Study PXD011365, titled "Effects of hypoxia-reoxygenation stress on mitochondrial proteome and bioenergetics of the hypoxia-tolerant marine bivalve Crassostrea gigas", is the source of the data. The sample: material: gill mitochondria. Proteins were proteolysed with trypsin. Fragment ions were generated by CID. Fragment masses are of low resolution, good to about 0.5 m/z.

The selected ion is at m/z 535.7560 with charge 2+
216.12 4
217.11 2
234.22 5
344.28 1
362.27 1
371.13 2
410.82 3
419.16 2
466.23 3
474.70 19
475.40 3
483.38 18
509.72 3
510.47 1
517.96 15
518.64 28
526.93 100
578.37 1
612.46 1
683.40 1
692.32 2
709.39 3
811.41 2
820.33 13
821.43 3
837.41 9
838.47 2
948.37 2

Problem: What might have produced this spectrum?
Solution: QMQAHLQQS
Confidence in the match: 0.99
Competing matches: none found

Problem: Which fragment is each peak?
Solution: [(216.12, "y_2-18"), (234.22, "y_2"), (362.27, "y_3"), (371.13, "b_3-17"), (475.40, "y_4"), (483.38, "b_8(2+)"), (526.93, "parent-18(2+)"), (692.32, "b_6-17"), (709.39, "b_6"), (820.33, "b_7-17"), (821.43, "b_7-17 iso1"), (837.41, "b_7"), (838.47, "b_7 iso1"), (948.37, "b_8-17")]

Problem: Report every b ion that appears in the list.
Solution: b6, b7 and b8.

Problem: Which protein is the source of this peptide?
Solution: Mitochondrial import inner membrane translocase subunit (A0A8W8KG19), residues 84 to 92.

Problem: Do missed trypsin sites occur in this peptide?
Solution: It has none.